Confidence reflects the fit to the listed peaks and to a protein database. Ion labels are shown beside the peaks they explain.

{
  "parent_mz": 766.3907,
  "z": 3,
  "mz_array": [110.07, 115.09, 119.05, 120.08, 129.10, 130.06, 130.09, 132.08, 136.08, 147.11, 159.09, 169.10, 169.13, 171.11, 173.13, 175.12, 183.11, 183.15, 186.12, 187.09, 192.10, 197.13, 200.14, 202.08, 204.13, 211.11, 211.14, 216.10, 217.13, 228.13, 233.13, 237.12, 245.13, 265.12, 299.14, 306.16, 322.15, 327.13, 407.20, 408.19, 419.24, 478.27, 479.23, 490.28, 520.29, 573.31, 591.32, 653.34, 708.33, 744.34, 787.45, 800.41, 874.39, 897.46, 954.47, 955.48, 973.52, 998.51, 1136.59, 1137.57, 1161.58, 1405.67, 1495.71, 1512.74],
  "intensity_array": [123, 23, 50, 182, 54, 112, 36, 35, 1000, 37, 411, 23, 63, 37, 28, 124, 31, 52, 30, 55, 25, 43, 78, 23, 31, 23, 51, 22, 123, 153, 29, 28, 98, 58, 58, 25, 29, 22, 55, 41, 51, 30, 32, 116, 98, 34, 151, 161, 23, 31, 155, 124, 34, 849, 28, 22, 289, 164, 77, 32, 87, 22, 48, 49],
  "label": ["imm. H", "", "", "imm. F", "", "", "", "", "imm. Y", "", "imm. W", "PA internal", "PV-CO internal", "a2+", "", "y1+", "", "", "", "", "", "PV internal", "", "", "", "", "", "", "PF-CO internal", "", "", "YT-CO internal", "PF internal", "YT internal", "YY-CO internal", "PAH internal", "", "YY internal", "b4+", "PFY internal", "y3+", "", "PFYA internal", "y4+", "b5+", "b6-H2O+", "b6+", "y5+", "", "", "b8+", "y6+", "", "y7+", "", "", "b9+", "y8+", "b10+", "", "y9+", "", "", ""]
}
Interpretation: TPAHIAPVWYYTPFYAMLR - very strong
Elemental formula: C113H157N25O25S
Error: -0.0 ppm
Explained intensity: 79%
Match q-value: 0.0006
Neutral mass: 2296.150 Da
Order not shown by the fragments: T1-H4, P7-V8, M17-L18

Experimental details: Digestion enzyme: trypsin. Instrument: Q Exactive. Processing: isotope clusters collapsed and converted to charge 1; other peaks left as measured.